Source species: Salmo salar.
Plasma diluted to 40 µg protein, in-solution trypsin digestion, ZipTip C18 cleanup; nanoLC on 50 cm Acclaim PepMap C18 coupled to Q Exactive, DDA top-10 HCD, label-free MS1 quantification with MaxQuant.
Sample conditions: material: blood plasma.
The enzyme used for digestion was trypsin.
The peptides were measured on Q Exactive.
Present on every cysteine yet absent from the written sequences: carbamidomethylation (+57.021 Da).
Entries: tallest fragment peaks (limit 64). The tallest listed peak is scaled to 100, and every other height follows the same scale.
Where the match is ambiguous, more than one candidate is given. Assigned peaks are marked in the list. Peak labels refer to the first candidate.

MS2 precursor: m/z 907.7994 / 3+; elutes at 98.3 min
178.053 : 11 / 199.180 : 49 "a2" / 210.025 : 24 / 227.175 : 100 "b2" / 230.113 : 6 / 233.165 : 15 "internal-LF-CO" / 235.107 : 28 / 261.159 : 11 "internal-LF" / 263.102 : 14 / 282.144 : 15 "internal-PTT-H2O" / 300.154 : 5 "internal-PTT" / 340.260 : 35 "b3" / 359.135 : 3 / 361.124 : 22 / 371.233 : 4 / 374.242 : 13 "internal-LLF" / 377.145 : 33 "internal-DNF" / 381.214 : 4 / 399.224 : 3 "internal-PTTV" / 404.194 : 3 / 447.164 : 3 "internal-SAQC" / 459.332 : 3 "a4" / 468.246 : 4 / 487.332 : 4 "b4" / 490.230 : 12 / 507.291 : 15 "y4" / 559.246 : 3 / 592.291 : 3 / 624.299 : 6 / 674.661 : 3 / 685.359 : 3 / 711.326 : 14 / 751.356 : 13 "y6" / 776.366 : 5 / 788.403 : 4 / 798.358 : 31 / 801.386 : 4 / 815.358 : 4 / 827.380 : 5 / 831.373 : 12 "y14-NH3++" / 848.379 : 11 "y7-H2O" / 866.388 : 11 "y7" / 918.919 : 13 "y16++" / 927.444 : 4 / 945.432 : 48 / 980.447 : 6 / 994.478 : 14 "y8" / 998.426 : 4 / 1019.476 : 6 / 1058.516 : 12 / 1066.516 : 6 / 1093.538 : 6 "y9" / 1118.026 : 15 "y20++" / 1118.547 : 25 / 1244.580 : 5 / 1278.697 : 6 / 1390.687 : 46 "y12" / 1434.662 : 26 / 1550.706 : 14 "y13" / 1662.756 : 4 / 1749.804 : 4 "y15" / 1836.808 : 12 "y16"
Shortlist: {"ILLFPTTVSAQCPAEVKDEDNFVK": "confident, 99%"}
Mods: only the fixed ones
Calculated monoisotopic mass: 2720.3731 Da
Matched intensity: 56%
Backbone bonds with an ion: 12 of 23
Protein match: Fetuin B (fetub, A0A1S3KK24)
Protein positions: 479-502
Residues whose order the peaks leave open: P5-V8, A10-Q11, P13-E15, E19-D20, N21-K24